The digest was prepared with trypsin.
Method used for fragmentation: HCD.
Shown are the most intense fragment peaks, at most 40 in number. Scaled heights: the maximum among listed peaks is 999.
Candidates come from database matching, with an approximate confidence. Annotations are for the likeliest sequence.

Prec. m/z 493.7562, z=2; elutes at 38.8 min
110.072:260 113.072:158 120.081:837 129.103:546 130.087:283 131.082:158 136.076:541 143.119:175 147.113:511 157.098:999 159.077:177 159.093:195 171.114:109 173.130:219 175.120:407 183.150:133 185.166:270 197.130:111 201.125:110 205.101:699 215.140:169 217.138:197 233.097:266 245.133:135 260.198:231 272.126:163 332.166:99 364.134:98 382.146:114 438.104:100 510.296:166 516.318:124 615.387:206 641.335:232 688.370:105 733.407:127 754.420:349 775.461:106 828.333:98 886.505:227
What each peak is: y1-H2O (129.103); y1-NH3 (130.087); imm. Y (136.076); y1 (147.113); a2 (205.101); b2 (233.097); y2 (260.198); internal IMS (332.166); internal MSY-H2O (364.134); internal MSY (382.146); y4 (510.296); y5 (641.335); y6 (754.420)
ID: TMIMSYIK - secure
Monoisotopic mass: 985.4977 Da; Mass error: +0.2 ppm; Share of listed intensity explained: 41%; Backbone bonds with an ion: 5 of 7; Neutral mass: 985.498 Da; Order not shown by the fragments: T1-M2, S5-Y6
Probable second peptide in the scan: VGDVVELVR, 2+, precursor 493.29. Ions: b2 (157.098); y1 (175.120); b3 (272.126); y4 (516.318); y5 (615.387); y8 (886.505)